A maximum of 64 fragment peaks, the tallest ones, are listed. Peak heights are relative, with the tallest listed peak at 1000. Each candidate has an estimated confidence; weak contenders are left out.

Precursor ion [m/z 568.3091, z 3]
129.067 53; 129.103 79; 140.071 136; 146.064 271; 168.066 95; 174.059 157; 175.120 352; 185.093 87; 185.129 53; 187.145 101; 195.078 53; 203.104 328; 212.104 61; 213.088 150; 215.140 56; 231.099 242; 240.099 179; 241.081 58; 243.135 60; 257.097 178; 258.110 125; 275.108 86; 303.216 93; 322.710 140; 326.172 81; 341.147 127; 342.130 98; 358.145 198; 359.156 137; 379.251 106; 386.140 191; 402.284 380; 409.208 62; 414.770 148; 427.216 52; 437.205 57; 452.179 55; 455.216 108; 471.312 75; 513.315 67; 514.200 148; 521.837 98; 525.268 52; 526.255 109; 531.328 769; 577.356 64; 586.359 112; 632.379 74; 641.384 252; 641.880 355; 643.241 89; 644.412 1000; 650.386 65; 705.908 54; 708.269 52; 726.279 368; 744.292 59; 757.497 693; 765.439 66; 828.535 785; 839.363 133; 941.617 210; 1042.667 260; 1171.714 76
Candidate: (ac)-MTEQETLALLEVKR (prob. 99%)
Modified residues: acetylation on the N-terminus; Calculated mass: 1701.8971 Da; Share of listed intensity explained: 81%; Source protein: Transmembrane protein 79 (TMEM79, Q9BSE2); Protein positions: 1-14; Order not shown by the fragments: none
Peak assignments:
mz,ion
146.06,a1
174.06,b1
175.12,y1
185.13,internal-LA
187.15,internal-TL-CO
203.10,internal-TE-CO
213.09,internal-TE-H2O
215.14,internal-TL
231.10,internal-TE
240.10,internal-EQ-H2O
243.14,internal-LE
257.10,b2-H2O
258.11,internal-EQ
275.11,b2
303.22,y2
322.71,y5++
341.15,internal-TEQ-H2O
359.16,internal-TEQ
379.25,y6++
386.14,b3-H2O
402.28,y3
414.77,y7++
471.31,y8++
513.32,y4-H2O
514.20,b4-H2O
521.84,y9++
531.33,y4
577.36,y10-H2O++
586.36,y10++
641.38,y11-H2O++
641.88,y11-NH3++
643.24,b5-H2O
644.41,y5
650.39,y11++
705.91,y12-H2O++
744.29,b6-H2O
757.50,y6
765.44,y13++
828.54,y7
941.62,y8
1042.67,y9
1171.71,y10

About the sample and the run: organism=Homo sapiens. The sample was digested using trypsin. Fragment ions were generated by HCD.